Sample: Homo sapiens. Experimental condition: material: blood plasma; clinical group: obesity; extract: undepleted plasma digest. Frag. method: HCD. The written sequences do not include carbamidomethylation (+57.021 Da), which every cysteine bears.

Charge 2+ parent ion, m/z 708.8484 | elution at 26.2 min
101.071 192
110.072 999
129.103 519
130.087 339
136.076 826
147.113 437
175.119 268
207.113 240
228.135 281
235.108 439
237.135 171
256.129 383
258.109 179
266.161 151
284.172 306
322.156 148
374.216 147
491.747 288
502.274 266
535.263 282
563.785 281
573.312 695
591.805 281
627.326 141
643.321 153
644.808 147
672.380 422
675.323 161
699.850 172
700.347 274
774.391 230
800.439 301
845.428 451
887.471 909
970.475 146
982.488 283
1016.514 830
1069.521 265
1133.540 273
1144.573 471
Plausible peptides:
- YALSHAVNNYHK (confidence 0.90)
PTMs: none | Intensity explained: 56% | From protein: Apolipoprotein B-100 (APOB, P04114) | Order taken from the database: none
Peak assignments:
110.072,imm H
129.103,y1-18
130.087,y1-17
136.076,imm Y
147.113,y1
207.113,a2
235.108,b2
266.161,y2-18
284.172,y2
491.747,y8^2
535.263,y9^2
591.805,y10^2
627.326,y11^2
643.321,b6
675.323,y5
699.850,prec-18^2
700.347,prec-17^2
774.391,y6
845.428,y7
970.475,b9
982.488,y8
1069.521,y9
1133.540,b10